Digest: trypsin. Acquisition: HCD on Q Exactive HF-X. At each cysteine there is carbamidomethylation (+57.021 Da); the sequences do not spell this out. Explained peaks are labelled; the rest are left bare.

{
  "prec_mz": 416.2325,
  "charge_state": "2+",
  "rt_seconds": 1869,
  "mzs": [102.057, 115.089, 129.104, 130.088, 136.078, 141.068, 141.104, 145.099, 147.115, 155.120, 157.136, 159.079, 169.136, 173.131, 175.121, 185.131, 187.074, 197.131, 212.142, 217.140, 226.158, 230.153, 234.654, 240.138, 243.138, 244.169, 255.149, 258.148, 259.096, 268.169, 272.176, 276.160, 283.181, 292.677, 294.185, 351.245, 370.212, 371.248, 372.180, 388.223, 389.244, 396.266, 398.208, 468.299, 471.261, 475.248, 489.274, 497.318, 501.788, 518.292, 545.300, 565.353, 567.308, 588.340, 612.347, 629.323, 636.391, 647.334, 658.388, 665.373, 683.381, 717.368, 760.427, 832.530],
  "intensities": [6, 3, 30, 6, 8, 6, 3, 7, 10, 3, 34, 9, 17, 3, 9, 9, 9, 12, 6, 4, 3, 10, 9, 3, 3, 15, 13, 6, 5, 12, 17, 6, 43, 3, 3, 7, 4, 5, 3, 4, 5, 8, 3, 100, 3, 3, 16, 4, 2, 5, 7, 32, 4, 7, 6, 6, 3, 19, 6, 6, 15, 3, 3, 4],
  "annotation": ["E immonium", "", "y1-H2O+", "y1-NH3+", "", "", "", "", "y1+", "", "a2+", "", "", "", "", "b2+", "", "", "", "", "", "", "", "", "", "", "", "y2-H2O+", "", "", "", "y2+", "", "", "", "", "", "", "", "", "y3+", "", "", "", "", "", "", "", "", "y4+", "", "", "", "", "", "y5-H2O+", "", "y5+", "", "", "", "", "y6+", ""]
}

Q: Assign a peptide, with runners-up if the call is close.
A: ALEEIEK, 99%
Looks chimeric with: KVSTELVTGSPK [z=3] - y2+ 244.169, y4+ 388.223, y5+ 489.274, b5+ 545.300, y6+ 588.340, b6+ 658.388